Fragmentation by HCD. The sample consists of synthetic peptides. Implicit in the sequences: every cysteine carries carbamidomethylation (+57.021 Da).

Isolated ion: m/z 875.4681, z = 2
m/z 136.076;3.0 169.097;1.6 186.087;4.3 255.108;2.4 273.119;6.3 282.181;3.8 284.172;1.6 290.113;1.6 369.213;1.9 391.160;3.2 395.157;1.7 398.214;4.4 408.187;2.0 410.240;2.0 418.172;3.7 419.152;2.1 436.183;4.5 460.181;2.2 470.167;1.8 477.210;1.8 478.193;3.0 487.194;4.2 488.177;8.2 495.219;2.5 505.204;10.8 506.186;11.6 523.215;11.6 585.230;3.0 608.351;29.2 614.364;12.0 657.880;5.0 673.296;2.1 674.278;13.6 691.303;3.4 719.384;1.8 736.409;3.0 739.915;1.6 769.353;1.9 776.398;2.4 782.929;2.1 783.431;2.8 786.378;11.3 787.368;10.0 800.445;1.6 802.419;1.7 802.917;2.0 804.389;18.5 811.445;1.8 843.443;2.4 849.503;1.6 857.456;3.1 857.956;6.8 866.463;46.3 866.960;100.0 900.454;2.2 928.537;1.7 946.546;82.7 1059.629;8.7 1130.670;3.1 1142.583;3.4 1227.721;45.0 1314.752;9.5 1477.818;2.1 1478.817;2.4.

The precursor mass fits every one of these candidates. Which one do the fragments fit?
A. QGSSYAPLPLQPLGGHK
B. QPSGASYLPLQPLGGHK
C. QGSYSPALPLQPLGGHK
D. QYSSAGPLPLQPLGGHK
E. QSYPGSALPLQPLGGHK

Candidate C, QGSYSPALPLQPLGGHK. How many b and y ions match? 19 for A, 13 for B, 22 for C, 12 for D and 13 for E.

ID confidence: confident
Peak identities:
* 136.076 = imm(Y)
* 169.097 = internal-PA
* 186.087 = b2
* 255.108 = b3-H2O
* 273.119 = b3
* 282.181 = internal-PAL
* 284.172 = y2
* 369.213 = internal-SPAL
* 395.157 = internal-GSYS
* 398.214 = y4
* 408.187 = a4
* 418.172 = b4-H2O
* 419.152 = b4-NH3
* 436.183 = b4
* 495.219 = a5
* 505.204 = b5-H2O
* 506.186 = b5-NH3
* 523.215 = b5
* 608.351 = y6
* 614.364 = y12++
* 657.880 = y13++
* 673.296 = b7-H2O
* 674.278 = b7-NH3
* 691.303 = b7
* 719.384 = y7-NH3
* 736.409 = y7
* 776.398 = a8
* 782.929 = y15++
* 783.431 = y15++ isotope
* 786.378 = b8-H2O
* 787.368 = b8-NH3
* 802.419 = b16++
* 802.917 = b16++ isotope
* 804.389 = b8
* 811.445 = y16++
* 866.463 = p-H2O++
* 866.960 = p-NH3++
* 946.546 = y9
* 1059.629 = y10
* 1130.670 = y11
* 1142.583 = b11
* 1227.721 = y12
* 1314.752 = y13
* 1477.818 = y14
* 1478.817 = y14 isotope